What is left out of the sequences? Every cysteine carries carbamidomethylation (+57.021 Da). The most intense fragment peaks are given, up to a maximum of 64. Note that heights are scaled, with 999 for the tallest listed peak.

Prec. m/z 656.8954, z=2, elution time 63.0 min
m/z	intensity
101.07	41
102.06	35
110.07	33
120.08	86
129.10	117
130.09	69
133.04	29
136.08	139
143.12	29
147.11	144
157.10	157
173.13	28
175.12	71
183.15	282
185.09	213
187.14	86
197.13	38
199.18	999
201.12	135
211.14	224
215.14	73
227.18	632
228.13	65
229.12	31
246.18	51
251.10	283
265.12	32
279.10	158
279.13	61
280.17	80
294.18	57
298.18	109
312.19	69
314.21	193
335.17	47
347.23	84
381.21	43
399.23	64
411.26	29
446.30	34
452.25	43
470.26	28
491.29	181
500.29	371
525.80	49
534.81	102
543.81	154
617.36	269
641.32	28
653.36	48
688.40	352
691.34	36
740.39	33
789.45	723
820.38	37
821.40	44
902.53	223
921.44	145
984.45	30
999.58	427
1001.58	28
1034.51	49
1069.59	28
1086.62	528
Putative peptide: IISPLTAGNVTVK (near certain, 99%)
Modified residues: none
Molecular formula: C59H105N15O18
Theoretical neutral mass: 1311.7762 Da
Mass error: +0.0 ppm
Share of listed intensity explained: 80%
Cleavages seen: 10 of 12
Protein match: Aldehyde-alcohol dehydrogenase (GL50803_0093358, A8B3J7)
Neutral mass: 1311.776 Da
What each peak is: 147.11: y1, 246.18: y2, 347.23: y3, 446.30: y4, 617.36: y6, 688.40: y7, 789.45: y8, 902.53: y9, 999.58: y10, 500.29: y10^2, 1086.62: y11, 543.81: y11^2, 227.18: b2, 314.21: b3, 411.26: b4, 129.10: y1-H2O, 130.09: y1-NH3, 491.29: y10-H2O^2, 1069.59: y11-NH3, 534.81: y11-H2O^2, 199.18: a2, 157.10: int(SP-CO), 173.13: int(IS-CO), 183.15: int(PL-CO), 185.09: int(SP), 187.14: int(LT-CO), 197.13: int(LT-H2O), 201.12: int(IS), 211.14: int(PL), 215.14: int(LT), 280.17: int(ISP-H2O), 294.18: int(PLT-H2O), 298.18: int(ISP), 312.19: int(PLT), 399.23: int(SPLT)

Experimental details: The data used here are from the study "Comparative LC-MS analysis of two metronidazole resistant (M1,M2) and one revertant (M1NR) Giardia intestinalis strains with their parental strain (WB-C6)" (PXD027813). The sample derives from Giardia lamblia ATCC 50803. Sample details: material: trophozoite cells; medium: TYI-S-33; strain: WB-C6; genotype: parental, metronidazole sensitive. Enzymatic digestion was performed using trypsin. Run on Q Exactive Plus, fragmented with HCD.